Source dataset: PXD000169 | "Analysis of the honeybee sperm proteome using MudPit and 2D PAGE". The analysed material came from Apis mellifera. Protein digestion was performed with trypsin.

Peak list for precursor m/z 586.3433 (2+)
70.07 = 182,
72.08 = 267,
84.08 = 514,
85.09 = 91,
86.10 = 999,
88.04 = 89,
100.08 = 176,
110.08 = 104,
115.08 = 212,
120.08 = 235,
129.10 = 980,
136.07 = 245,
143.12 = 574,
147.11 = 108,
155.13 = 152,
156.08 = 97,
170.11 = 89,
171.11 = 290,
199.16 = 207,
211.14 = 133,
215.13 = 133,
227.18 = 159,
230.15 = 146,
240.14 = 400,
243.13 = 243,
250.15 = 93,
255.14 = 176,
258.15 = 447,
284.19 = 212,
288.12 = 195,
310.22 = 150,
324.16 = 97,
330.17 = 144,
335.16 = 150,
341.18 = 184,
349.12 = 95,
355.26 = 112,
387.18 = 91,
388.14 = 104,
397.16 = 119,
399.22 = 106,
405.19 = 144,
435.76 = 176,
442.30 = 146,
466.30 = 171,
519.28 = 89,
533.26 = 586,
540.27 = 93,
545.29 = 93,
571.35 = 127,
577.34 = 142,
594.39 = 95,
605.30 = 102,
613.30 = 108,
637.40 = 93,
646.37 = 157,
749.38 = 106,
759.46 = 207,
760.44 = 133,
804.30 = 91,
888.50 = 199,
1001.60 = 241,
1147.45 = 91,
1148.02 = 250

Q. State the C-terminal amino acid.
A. K (lysine).

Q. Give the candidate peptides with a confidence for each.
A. GILELIKEEK
Match confidence: 90%

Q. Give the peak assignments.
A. 84.08 = imm(K-NH3), 86.10 = imm(L/I), 129.10 = y1-H2O, 143.12 = a2, 147.11 = y1, 171.11 = b2, 258.15 = y2-H2O, 284.19 = b3, 387.18 = y3-H2O, 405.19 = y3, 435.76 = y7-H2O++, 577.34 = prec-H2O++, 646.37 = y5, 759.46 = y6, 888.50 = y7, 1001.60 = y8